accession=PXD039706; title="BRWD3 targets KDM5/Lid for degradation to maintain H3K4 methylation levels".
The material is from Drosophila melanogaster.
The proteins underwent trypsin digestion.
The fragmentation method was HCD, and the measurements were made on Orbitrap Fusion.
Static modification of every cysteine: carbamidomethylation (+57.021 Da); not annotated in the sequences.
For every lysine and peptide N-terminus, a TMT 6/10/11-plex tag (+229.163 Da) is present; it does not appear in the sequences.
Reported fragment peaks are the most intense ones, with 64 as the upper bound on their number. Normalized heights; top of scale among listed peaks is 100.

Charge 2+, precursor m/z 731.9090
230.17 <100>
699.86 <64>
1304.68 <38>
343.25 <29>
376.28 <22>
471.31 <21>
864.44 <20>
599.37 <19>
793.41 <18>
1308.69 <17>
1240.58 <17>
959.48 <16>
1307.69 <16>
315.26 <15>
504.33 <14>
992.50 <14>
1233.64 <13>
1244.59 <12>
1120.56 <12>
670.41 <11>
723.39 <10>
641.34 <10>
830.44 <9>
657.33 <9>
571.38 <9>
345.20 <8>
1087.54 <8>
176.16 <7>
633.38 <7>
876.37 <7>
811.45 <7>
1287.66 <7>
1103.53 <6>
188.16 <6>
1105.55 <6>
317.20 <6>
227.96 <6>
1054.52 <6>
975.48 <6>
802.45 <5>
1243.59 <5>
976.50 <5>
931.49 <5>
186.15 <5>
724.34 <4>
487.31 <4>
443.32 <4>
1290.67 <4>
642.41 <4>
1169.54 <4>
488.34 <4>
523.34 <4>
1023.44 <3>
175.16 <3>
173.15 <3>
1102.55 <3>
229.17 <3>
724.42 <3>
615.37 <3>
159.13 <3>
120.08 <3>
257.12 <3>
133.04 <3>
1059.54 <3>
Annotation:
y1+	376.28
y2+	504.33
y3+	633.38
y4+	793.41
y5+	864.44
y6+	992.50
y7+	1120.56
b1+	343.25
b2+	471.31
b3+	599.37
b4+	670.41
b5+	830.44
b6+	959.48
b7+	1087.54
y2-NH3+	487.31
y3-H2O+	615.37
y6-NH3+	975.48
y7-H2O+	1102.55
y7-NH3+	1103.53
a1+	315.26
a2+	443.32
a3+	571.38
a4+	642.41
a5+	802.45
a6+	931.49
a7+	1059.54
parent-NH3++	723.39
imm C(cam)	133.04
intact tag	230.17
Suggested sequence: LQQACEQK
Probability: 99%
Modified residues: only the fixed ones; Share of listed intensity explained: 55%; Cleavages seen: 7 of 7; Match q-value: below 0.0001; Species: Drosophila melanogaster; Measured neutral mass: 1461.803 Da